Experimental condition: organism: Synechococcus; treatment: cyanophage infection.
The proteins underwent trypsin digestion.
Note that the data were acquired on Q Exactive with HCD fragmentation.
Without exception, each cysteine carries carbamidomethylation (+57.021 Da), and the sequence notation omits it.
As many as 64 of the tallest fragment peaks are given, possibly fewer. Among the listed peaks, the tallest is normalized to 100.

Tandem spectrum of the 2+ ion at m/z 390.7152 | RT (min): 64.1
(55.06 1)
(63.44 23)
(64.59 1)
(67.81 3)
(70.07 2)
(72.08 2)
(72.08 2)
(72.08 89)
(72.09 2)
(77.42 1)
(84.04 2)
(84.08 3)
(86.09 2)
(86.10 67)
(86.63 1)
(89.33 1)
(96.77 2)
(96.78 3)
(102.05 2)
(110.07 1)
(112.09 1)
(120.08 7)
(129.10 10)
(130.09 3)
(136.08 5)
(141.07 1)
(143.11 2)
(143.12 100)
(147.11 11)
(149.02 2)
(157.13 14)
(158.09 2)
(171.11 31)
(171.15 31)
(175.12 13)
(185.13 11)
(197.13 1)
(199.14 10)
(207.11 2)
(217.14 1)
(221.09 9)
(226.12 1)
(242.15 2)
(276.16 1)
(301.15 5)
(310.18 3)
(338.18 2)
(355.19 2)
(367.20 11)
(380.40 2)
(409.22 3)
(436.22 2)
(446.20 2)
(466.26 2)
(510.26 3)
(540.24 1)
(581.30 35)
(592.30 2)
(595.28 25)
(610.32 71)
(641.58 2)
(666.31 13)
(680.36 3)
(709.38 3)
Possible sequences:
1. AVGSVGYK (confidence 0.99)
Elemental formula: C35H57N9O11
Error: -2.4 ppm
Bonds covered: 6 of 7
Measured neutral mass: 779.416 Da
Marked peaks: imm. V = 72.08, imm. K-NH3 = 84.08, y1-H2O = 129.10, y1-NH3 = 130.09, imm. Y = 136.08, a2 = 143.12, y1 = 147.11, b2 = 171.11, internal-GSVG = 301.15, y2 = 310.18, y7++ = 355.19, y3 = 367.20, y4 = 466.26, y6-H2O = 592.30, y6 = 610.32, y7 = 709.38